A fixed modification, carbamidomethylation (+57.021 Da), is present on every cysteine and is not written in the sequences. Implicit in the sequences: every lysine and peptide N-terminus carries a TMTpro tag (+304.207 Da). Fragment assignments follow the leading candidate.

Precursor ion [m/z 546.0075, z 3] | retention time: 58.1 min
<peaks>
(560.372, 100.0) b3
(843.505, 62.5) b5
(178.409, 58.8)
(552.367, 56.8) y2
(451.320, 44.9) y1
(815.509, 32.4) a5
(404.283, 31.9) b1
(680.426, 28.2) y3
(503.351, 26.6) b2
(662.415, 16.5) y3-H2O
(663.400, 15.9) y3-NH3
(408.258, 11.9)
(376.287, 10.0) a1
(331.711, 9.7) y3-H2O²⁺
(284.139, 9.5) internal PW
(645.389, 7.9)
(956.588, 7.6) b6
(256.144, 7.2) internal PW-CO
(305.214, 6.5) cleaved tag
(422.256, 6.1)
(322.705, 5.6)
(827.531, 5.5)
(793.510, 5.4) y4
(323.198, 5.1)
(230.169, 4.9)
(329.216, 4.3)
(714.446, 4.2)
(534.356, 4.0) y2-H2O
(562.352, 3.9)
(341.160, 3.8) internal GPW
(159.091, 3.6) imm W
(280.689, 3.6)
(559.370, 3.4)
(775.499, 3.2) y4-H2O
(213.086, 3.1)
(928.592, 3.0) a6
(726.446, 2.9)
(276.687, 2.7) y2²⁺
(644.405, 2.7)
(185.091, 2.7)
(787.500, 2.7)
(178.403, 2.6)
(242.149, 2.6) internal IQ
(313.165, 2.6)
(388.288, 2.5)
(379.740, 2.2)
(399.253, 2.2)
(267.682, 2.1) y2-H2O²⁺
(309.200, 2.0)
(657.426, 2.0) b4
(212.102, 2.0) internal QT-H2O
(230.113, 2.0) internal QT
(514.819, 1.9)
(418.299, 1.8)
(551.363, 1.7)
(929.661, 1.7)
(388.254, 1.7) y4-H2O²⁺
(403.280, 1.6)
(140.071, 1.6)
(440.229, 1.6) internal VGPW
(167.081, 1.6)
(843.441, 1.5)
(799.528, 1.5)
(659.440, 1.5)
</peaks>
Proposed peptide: VVGPWIQTK
P(correct): 99%
Runners-up: none found
Molecular formula: C65[13C]14H128N14[15N]4O18
Theoretical neutral mass: 1635.0005 Da
Precursor mass error: +0.1 ppm
Share of listed intensity explained: 75%
Bonds covered: 8 of 8
Source protein: Alpha-actinin-4 (ACTN4, O43707)
Residues the ladder does not order: none

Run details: Material from Homo sapiens was analysed. Recorded for this sample: strain: HCT116; material: cell lysate; extract: soluble fraction after 48-58 °C heat gradient; multiplexed treatments: water control, O-acetyl-ADP-ribose, ADP-ribose, nicotinamide, NAD, AMP (1 mM each). The proteins were cleaved with trypsin. Data were collected with HCD fragmentation on Orbitrap Fusion Lumos.